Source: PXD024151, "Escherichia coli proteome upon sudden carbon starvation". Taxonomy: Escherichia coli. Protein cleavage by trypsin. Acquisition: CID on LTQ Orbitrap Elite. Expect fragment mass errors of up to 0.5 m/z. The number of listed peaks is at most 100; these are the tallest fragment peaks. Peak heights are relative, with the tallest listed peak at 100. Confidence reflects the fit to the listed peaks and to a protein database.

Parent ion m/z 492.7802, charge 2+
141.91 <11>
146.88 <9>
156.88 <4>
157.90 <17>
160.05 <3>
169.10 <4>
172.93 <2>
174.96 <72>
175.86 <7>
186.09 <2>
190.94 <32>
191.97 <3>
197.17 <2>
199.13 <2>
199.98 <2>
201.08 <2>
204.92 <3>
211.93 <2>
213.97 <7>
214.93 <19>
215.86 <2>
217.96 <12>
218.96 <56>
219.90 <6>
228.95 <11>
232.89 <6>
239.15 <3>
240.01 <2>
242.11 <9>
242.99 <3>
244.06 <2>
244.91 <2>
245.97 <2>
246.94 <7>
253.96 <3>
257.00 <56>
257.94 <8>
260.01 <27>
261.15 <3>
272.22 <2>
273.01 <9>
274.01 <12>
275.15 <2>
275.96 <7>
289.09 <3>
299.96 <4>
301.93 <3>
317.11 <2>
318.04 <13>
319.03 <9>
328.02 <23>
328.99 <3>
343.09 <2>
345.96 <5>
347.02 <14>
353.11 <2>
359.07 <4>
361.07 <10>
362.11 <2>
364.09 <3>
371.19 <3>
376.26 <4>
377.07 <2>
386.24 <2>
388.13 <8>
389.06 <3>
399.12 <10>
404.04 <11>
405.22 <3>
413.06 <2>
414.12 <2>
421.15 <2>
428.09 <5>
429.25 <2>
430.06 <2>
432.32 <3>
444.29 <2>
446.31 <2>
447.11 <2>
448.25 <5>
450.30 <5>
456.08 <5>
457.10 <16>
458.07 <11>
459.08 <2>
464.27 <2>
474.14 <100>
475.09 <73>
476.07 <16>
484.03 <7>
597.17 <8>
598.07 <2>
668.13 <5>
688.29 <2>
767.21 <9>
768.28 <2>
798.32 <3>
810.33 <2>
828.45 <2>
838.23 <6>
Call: RPEVDAVAK
Estimated probability: 0.90
Next best: none
Modified residues: none
Chemical formula: C42H73N13O14
Explained intensity: 5%
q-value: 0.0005
Protein: PTS system fructose-specific EIIB'BC component (fruA, P20966)
Taxon: Escherichia coli
Neutral mass: 983.546 Da
Order taken from the database: R1-D5, A6-V7
Ion assignments: 146.88 = y1, 201.08 = y2-NH3, 217.96 = y2, 371.19 = y4-NH3, 597.17 = b5, 598.07 = b5 M+1, 767.21 = b7, 768.28 = b7 M+1